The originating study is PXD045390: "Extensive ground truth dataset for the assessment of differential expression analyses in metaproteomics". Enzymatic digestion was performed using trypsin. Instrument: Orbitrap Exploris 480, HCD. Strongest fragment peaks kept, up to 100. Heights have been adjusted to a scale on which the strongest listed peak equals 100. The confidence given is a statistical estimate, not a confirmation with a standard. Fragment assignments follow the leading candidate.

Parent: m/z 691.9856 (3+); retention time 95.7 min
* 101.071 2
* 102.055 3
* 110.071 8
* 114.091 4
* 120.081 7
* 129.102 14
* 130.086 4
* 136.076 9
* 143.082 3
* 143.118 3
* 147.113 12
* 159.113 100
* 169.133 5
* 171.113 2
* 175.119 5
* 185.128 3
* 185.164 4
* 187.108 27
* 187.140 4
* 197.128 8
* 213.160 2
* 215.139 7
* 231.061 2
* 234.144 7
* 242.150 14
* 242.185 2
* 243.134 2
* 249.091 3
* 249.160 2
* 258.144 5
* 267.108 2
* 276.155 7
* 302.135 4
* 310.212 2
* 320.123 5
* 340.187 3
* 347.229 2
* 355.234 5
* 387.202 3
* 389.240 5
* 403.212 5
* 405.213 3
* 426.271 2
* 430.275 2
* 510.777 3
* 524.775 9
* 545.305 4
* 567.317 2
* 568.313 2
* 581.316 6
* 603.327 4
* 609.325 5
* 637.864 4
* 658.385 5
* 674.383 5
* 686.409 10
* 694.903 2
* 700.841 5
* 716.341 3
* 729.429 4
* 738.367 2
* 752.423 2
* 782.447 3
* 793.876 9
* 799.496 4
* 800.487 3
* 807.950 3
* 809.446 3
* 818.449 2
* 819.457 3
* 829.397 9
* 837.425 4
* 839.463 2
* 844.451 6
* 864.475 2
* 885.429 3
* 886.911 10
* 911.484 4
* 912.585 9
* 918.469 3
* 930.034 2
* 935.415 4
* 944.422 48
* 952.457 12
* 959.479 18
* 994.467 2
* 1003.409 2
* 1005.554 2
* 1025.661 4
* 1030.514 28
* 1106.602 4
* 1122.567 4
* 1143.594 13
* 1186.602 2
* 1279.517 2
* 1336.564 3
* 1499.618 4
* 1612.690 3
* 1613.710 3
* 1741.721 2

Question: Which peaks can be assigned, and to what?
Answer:
ion	m/z
y1	147.113
y2	276.155
y3	389.240
y5	609.325
y6	738.367
y7	885.429
y11 2+	700.841
y12 2+	793.876
y13 2+	829.397
y14 2+	886.911
y15 2+	944.422
b2	187.108
b3	302.135
y1-H2O	129.102
y1-NH3	130.086
y2-H2O	258.144
y15-H2O 2+	935.415
a2	159.113
internal LE-CO	215.139
internal DD	231.061
internal LE	243.134
E immonium	102.055
F immonium	120.081
Y immonium	136.076

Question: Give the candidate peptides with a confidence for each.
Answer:
* SVDDAWTREEFEGYLEK	99%
Further peaks fit a co-eluting peptide: AAVLADDALDAAIR (2+, m/z 692.87): b2 143.082, y1 175.119, b3 242.150, b4 355.234, b5 426.271, y4 430.275, y5 545.305, y6 658.385, y7 729.429, y8 844.451, y9 959.479, y10 1030.514, y11 1143.594